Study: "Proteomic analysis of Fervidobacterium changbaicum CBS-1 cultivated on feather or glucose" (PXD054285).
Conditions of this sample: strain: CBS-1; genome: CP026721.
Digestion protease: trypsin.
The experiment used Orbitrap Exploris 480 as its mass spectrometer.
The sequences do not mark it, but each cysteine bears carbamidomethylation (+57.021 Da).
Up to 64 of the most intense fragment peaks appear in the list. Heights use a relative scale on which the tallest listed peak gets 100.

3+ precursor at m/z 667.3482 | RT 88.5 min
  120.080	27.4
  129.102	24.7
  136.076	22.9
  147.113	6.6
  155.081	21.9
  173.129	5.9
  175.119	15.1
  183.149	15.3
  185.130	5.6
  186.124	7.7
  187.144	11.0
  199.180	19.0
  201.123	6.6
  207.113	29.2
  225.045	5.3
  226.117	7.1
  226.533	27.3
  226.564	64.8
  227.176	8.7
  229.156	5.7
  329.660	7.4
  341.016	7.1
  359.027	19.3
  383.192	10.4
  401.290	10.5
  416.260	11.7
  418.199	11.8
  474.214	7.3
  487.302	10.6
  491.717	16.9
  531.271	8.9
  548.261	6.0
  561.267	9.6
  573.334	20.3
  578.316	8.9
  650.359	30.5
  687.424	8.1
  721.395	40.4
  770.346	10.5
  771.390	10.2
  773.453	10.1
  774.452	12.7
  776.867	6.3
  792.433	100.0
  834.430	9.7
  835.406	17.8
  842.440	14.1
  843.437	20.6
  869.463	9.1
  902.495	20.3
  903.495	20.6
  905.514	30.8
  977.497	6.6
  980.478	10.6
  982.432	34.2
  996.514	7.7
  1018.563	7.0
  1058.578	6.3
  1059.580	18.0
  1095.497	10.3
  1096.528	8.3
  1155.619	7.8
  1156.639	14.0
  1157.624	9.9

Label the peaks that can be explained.
  175.119 y1+ +R
  416.260 y4+ +IGA
  487.302 y5+ +A
  650.359 y6+ +Y
  721.395 y7+ +A
  792.433 y8+ +A
  905.514 y9+ +I
  418.199 b8++
  982.432 b9+ +M[Oxidation]
  491.717 b9++
  1095.497 b10+ +I
  548.261 b10++
  136.076 imm(Y)

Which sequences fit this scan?
1) DPHSVLEGM[Oxidation]IIAAYAIGAR (confidence 99%)
Likely also present: DGKPYPIAPGVESLGDLIR (3+), giving b5+ 561.267, y5+ 573.334, y7+ 773.453, b8+ 842.440, y8+ 902.495, b10+ 996.514, y10+ 1058.578